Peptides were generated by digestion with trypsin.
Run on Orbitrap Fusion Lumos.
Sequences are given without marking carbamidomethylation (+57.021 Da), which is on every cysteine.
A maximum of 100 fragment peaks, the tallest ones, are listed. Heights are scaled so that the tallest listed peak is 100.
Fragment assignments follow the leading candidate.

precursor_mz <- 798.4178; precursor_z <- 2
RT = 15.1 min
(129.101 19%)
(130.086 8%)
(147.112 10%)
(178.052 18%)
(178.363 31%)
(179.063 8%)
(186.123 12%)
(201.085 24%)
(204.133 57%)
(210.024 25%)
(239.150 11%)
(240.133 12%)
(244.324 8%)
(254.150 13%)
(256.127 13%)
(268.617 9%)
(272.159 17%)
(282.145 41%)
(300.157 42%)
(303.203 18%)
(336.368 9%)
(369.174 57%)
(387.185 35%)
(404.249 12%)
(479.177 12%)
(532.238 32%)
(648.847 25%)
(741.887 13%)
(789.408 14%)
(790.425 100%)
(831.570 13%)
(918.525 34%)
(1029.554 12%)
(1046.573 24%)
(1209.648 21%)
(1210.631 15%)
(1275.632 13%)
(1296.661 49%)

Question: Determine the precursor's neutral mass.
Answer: First m/z − 1.00728, then × 2: 1594.821 Da.

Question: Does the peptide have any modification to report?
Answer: Yes, it is modified: acetylation on the N-terminus.

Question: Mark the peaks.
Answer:
ion	m/z
y1	147.112
y2	204.133
y3	303.203
y4	404.249
y8	790.425
y9	918.525
y10	1046.573
y11	1209.648
y12	1296.661
y12 2+	648.847
y14 2+	741.887
b2	201.085
b3	300.157
b4	387.185
y1-H2O	129.101
y1-NH3	130.086
y2-H2O	186.123
y10-NH3	1029.554
b3-H2O	282.145
b4-H2O	369.174
b5-H2O	532.238
b12-H2O	1275.632
a3	272.159
prec-H2O 2+	789.408

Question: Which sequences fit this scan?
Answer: (ac)-ASVSYQKPTSTTVGK, probability 99%

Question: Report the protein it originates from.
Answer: Protein SPMIP2 (SPMIP2, Q96LM5), residues 2 to 16.